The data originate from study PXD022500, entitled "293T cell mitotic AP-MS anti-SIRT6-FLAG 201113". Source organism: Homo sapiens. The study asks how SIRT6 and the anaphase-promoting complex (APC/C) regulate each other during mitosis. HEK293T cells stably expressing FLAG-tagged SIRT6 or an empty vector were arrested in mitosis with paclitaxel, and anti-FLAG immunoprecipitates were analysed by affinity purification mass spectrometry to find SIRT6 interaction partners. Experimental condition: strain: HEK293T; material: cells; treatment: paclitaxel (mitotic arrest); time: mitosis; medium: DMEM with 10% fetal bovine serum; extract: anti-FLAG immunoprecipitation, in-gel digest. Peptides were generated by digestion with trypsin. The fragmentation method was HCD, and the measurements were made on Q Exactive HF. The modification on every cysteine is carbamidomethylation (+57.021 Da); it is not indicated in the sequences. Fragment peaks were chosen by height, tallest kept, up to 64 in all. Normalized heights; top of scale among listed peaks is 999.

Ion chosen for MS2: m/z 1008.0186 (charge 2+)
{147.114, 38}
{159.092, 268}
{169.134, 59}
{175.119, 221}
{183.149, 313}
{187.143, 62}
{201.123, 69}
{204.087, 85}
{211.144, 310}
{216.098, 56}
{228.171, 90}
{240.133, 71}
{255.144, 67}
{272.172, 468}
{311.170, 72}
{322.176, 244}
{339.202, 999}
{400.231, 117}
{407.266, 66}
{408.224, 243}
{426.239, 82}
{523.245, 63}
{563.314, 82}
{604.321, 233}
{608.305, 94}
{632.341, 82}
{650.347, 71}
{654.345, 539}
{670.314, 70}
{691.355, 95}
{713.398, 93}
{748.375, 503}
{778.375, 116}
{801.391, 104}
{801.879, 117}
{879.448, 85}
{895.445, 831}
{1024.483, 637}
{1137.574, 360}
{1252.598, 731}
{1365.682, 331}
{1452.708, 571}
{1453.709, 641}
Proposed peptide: (-17.03)-QIPLQSLDLEFGSGFQPR 0.99
Modifications: cyclisation to pyroglutamate on the N-terminus | Chemical formula: C92H139N23O28 | Error: +3.3 ppm | Share of listed intensity explained: 82% | Bonds covered: 13 of 17 | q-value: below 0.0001 | Observed mass: 2014.023 Da | Order taken from the database: Q1-P3, L4-Q5, G14-F15
Marked peaks: 175.119 y1; 183.149 int IP-28; 201.123 int SL; 211.144 int IP; 216.098 int QS; 255.144 y2-17; 272.172 y2; 322.176 b3; 339.202 int PLQ; 400.231 y3; 563.314 b5; 604.321 y5; 632.341 b6-18; 650.347 b6; 654.345 int PLQSLD; 691.355 y6; 748.375 y7; 895.445 y8; 1024.483 y9; 1137.574 y10; 1252.598 y11; 1365.682 y12; 1452.708 y13; 1453.709 y13 13C